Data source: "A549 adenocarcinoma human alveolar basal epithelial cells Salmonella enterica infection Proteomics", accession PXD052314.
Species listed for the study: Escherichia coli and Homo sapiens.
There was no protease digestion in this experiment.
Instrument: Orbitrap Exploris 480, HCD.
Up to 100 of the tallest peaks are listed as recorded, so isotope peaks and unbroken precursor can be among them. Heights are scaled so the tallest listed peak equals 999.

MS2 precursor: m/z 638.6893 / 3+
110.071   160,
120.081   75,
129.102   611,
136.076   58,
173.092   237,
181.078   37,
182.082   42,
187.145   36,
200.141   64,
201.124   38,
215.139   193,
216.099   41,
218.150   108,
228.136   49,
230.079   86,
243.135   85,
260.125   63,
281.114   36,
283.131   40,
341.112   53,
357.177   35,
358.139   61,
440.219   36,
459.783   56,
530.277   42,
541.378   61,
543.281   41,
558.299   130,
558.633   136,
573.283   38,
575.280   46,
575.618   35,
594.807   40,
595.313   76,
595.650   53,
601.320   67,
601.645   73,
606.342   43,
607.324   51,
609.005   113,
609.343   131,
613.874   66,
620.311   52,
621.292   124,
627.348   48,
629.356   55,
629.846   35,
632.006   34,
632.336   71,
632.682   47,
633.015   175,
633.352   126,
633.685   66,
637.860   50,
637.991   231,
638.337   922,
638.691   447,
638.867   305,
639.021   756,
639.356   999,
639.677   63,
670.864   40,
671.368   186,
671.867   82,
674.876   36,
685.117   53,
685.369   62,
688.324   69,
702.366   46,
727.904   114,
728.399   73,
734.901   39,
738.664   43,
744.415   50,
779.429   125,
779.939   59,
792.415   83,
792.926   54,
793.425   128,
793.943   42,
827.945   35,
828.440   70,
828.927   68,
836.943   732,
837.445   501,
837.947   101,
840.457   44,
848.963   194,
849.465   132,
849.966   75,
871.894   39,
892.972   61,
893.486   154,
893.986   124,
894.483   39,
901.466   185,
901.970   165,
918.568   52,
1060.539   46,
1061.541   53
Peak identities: 218.15: y2 +KA; 541.38: y5 +PLL; 613.87: y11++; 779.43: y14++ +SED; 836.94: y15++ +D; 558.30: y15+++; 893.49: y16++ +L; 573.28: b5; 688.32: b6 +D; 530.28: b9++ +KDK; 792.42: b14++; 848.96: b15++ +L; 200.14: y2-H2O; 201.12: y2-NH3; 827.95: y15-H2O++; 828.44: y15-NH3++; 840.46: b15-NH3++; 632.68: parent-H2O+++; 633.02: parent-NH3+++; 638.69: parent+++; 558.63: y15+++ 13C; 633.35: parent-NH3+++ 13C; 633.69: parent-NH3+++ 13C2; 639.02: parent+++ 13C; 639.36: parent+++ 13C2; 837.45: y15++ 13C; 837.95: y15++ 13C2; 849.47: b15++ 13C; 849.97: b15++ 13C2; 893.99: y16++ 13C; 894.48: y16++ 13C2
Possible sequences:
1) KLDSEDKDKEGKPLLKA	99%
Monoisotopic mass: 1913.0470 Da; Precursor mass error: -0.5 ppm; Intensity explained: 47%; Bonds covered: 9 of 16; From protein: Elongation factor 2 (EEF2, P13639); Organism: Homo sapiens; Observed mass: 1913.046 Da